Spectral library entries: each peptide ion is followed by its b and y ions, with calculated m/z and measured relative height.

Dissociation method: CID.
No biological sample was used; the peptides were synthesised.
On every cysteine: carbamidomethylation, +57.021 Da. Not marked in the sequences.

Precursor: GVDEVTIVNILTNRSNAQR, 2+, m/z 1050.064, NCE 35
303.178 1 y2
374.215 1 y3
401.167 2 b4
488.258 2 y4
500.235 1 b5
530.286 1 y9++
575.290 7 y5
586.828 2 y10++
601.283 2 b6
643.850 2 y11++
693.384 4 y12++
714.367 5 b7
731.391 1 y6
749.926 3 y13++
800.450 3 y14++
806.439 1 b15++
813.435 1 b8
845.434 2 y7
849.984 34 y15++
863.460 1 b16++
898.979 1 b17++
914.505 100 y16++
927.478 1 b9
946.481 2 y8
972.019 5 y17++
1021.553 1 y18++
1059.565 1 y9
1153.646 1 b11
1172.649 1 y10
1254.694 1 b12
1286.692 3 y11
1368.737 26 b13
1385.761 3 y12
1498.845 1 y13
1524.838 6 b14
1599.893 1 y14
1611.870 1 b15
1698.961 1 y15
1725.913 2 b16
1796.950 2 b17
1828.004 1 y16
1925.009 10 b18
1943.031 4 y17

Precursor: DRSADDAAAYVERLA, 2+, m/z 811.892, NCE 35
272.135 2 b2
359.167 6 b3
359.240 6 y3
366.151 1 b7++
411.229 1 y7++
430.204 10 b4
437.188 1 b9++
482.267 1 y9++
488.283 2 y4
518.720 1 b10++
545.231 46 b5
568.254 1 b11++
587.351 4 y5
597.293 1 y11++
632.776 1 b12++
660.258 64 b6
676.328 1 y13++
710.826 24 b13++
731.295 3 b7
750.414 7 y6
754.379 100 y14++
767.368 11 b14++
821.452 5 y7
873.370 7 b9
892.489 8 y8
963.526 87 y9
1036.433 7 b10
1078.553 54 y10
1135.501 5 b11
1193.580 3 y11
1264.544 12 b12
1264.617 12 y12
1351.649 8 y13
1420.645 1 b13

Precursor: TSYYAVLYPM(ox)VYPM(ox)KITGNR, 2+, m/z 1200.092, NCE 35
346.183 1 y3
447.231 5 y4
515.214 1 b4
560.315 4 y5
586.251 4 b5
671.336 1 y11++
685.319 8 b6
688.410 5 y6
719.863 7 y12++
798.403 13 b7
801.394 4 y13++
835.445 2 y7
907.471 6 y15++
932.498 27 y8
961.467 14 b8
976.980 1 b16++
1095.562 17 y9
1106.052 2 y18++
1304.623 3 b11
1341.665 1 y11
1438.718 100 y12
1467.687 4 b12
1601.781 35 y13
1711.775 1 b14
1714.865 12 y14
1813.934 3 y15
1839.870 1 b15
1884.971 1 y16
1952.954 2 b16

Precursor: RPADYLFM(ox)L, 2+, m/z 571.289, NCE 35
254.161 1 b2
279.137 14 y2
302.148 1 b5++
325.198 1 b3
358.690 1 b6++
426.206 12 y3
432.224 7 b7++
440.225 3 b4
505.742 100 b8++
539.290 22 y4
603.289 3 b5
702.353 1 y5
716.373 19 b6
817.380 1 y6
863.441 32 b7
888.417 1 y7
985.470 1 y8
1010.476 5 b8

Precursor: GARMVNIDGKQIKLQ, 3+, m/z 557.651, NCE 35
251.173 1 y4++
258.142 2 b5++
260.160 4 y2
285.167 1 b3
315.163 5 b6++
315.203 5 y5++
379.250 2 y6++
388.255 3 y3
407.761 14 y7++
416.207 1 b4
429.219 3 b8++
465.274 4 y8++
501.340 8 y4
515.276 10 b5
521.777 10 b10++
521.816 10 y9++
585.806 9 b11++
628.372 4 y11++
629.319 14 b6
629.398 14 y5
642.348 13 b12++
693.892 2 y12++
706.396 18 b13++
742.403 6 b7
757.493 4 y6
762.938 100 b14++
771.943 4 y13++
807.461 1 y14++
814.515 3 y7
857.430 17 b8
914.451 4 b9
929.541 2 y8
1042.546 2 b10
1042.625 2 y9
1156.668 1 y10
1170.605 1 b11
1283.689 1 b12
1386.777 1 y12
1411.784 1 b13

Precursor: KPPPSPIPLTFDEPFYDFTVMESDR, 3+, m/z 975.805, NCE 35
290.146 1 y2
319.134 1 y5++
359.218 1 b7++
377.178 7 y3
420.261 1 b4
464.287 1 b9++
506.221 14 y4
507.293 4 b5
514.811 1 b10++
550.240 1 y9++
588.345 2 b11++
604.345 1 b6
631.772 2 y10++
637.261 45 y5
645.858 8 b12++
705.306 1 y11++
710.380 19 b13++
717.429 15 b7
736.329 20 y6
753.832 100 y12++
758.906 5 b14++
814.482 1 b8
818.353 9 y13++
832.440 9 b15++
837.377 28 y7
875.867 1 y14++
913.972 20 b16++
927.566 7 b9
949.401 4 y15++
984.445 20 y8
999.925 1 y16++
1028.614 6 b10
1045.020 13 b18++
1056.467 1 y17++
1099.472 35 y9
1104.993 15 y18++
1145.078 8 b20++
1175.682 5 b11
1210.062 2 y20++
1253.578 1 y21++
1262.536 22 y10
1275.119 5 b22++
1290.709 9 b12
1350.630 12 y23++
1376.149 2 b24++
1409.604 7 y11
1419.752 49 b13
1506.657 31 y12
1516.805 1 b14
1635.700 3 y13
1663.873 1 b15
1750.726 2 y14
1826.936 1 b16
1897.795 1 y15
1941.963 1 b17
1998.843 1 y16

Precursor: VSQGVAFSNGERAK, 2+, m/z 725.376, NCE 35
218.150 1 y2
315.166 2 b3
372.188 11 b4
374.251 12 y3
381.199 1 y7++
471.256 13 b5
503.294 4 y4
539.786 3 y10++
542.293 7 b6
560.315 15 y5
568.296 21 y11++
616.805 4 b12++
632.326 32 y12++
652.323 4 b13++
674.358 16 y6
675.842 49 y13++
689.362 9 b7
761.390 52 y7
776.394 1 b8
890.437 7 b9
908.458 62 y8
947.458 1 b10
979.496 100 y9
1076.501 3 b11
1078.564 11 y10
1135.585 25 y11
1232.602 4 b12
1263.644 2 y12
1303.639 8 b13
1350.676 1 y13

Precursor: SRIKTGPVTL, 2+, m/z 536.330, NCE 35
233.150 14 y2
244.140 13 b2
322.198 2 b6++
332.218 3 y3
357.224 11 b3
358.221 3 y7++
414.763 5 y8++
420.259 48 b8++
429.271 11 y4
470.782 100 b9++
485.319 44 b4
486.292 19 y5
586.367 12 b5
587.340 8 y6
643.389 14 b6
715.435 4 y7
740.441 8 b7
828.519 11 y8
839.510 31 b8
940.557 4 b9
984.620 1 y9

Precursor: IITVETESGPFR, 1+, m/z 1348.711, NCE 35
419.240 6 y3
476.262 9 y4
563.294 62 y5
657.382 1 b6
692.336 6 y6
786.424 6 b7
793.384 100 y7
873.456 1 b8
922.427 5 y8
1021.495 15 y9
1122.543 15 y10
1174.599 1 b11
1235.627 6 y11

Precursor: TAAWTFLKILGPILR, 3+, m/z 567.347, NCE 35
173.092 3 b2
175.119 4 y1
201.147 2 y3++
244.129 6 b3
249.674 7 y4++
278.184 3 y5++
288.203 5 y2
334.726 4 y6++
391.268 2 y7++
401.287 6 y3
430.208 11 b4
455.316 6 y8++
460.255 11 b8++
498.340 26 y4
511.858 6 y9++
516.797 11 b9++
531.256 8 b5
555.361 41 y5
573.340 4 b10++
585.392 9 y10++
601.850 7 b11++
635.916 24 y11++
650.377 2 b12++
668.445 12 y6
678.325 3 b6
728.956 34 y12++
763.461 4 b14++
764.474 100 y13++
781.529 7 y7
791.409 6 b7
799.993 4 y14++
909.624 1 y8
919.504 5 b8
1022.708 1 y9
1032.588 8 b9
1145.672 1 b10
1202.693 1 b11
1299.746 1 b12